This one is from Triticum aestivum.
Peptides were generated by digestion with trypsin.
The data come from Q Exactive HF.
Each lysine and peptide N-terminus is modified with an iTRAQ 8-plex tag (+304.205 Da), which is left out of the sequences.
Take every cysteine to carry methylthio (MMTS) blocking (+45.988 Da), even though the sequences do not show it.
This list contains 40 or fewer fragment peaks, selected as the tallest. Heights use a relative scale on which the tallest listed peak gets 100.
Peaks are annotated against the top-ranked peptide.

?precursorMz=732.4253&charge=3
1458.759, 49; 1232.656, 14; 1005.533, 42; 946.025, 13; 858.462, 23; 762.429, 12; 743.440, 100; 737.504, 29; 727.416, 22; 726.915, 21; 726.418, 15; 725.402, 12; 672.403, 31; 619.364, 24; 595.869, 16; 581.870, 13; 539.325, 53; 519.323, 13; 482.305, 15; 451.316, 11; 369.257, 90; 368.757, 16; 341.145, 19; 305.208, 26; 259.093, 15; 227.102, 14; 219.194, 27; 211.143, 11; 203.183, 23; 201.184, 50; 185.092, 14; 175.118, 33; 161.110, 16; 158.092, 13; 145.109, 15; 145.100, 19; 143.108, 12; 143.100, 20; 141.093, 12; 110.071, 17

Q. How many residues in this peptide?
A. A total of 14 residues.

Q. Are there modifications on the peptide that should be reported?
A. No, none.

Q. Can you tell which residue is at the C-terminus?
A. Residue: arginine (R).

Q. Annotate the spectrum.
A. y1 +R (175.12), y6 (672.40), y7 +A (743.44), y8 +D (858.46), y9 +F (1005.53), y11 +NI (1232.66), y13 +PE (1458.76), b1 +K (737.50), b1^2+ (369.26), b3^2+ +PE (482.31), b4^2+ +N (539.33), b5^2+ +I (595.87), b7^2+ +FD (726.92), b8^2+ +A (762.43), y1-NH3 (158.09), precursor-H2O^3+ (726.42), int PL (211.14), int PE (227.10), int PEN (341.15), b7^2+ isotope (727.42)

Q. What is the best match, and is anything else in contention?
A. KPENIFDAPLLSSR (near certain, 99%)

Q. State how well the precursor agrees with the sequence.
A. m/z (calc) = 732.4263; error = -1.4 ppm.